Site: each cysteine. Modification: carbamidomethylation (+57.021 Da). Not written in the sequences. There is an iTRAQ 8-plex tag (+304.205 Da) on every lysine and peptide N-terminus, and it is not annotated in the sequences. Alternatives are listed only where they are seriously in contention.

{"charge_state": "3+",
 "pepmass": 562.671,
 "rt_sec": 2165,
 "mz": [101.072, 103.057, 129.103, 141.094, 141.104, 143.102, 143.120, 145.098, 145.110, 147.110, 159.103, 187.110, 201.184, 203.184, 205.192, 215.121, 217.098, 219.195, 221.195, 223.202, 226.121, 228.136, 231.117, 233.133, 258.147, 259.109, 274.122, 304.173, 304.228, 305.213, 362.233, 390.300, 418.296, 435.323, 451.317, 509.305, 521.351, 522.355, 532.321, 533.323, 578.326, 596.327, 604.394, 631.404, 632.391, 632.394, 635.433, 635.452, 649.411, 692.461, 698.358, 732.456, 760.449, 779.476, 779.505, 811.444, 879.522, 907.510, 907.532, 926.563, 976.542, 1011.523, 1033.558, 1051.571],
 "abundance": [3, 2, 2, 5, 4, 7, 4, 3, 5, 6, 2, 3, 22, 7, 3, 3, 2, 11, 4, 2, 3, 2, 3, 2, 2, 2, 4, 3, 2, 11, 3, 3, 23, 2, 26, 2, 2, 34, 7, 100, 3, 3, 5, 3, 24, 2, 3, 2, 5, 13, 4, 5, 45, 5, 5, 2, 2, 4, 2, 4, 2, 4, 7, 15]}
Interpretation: LDVQFSGLAK (prob. 99%)
Modified residues: only the fixed ones
Elemental formula: C63[13C]14H128N18[15N]2O21
Backbone bonds with an ion: 9 of 9
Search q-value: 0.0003
Precursor neutral mass: 1684.991 Da
Order taken from the database: none
Matched peaks:
101.072,imm(Q)
228.136,int. VQ
305.213,tag ion
390.300,a1+
418.296,b1+
451.317,y1+
522.355,y2+
533.323,b2+
604.394,a3+
632.391,b3+
635.433,y3+
692.461,y4+
732.456,a4+
760.449,b4+
879.522,a5+
907.510,b5+
926.563,y6+
976.542,b6-H2O+
1033.558,b7-H2O+
1051.571,b7+

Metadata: Sample from Mus musculus. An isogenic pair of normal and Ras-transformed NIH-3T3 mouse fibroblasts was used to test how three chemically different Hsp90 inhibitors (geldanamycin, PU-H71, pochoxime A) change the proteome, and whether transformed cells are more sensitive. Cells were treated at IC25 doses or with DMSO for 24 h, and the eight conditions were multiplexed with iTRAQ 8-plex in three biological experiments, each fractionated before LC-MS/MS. Sample conditions: material: cultured fibroblast cells; time: 24 h treatment; medium: DMEM with 10% fetal bovine serum; mixed in run: normal NIH-3T3 and Ras-transformed NIH-3T3 cells treated with vehicle (DMSO), geldanamycin, PU-H71 or pochoxime A. Proteolysis was carried out with trypsin. Mass spectrometer used: TripleTOF 5600.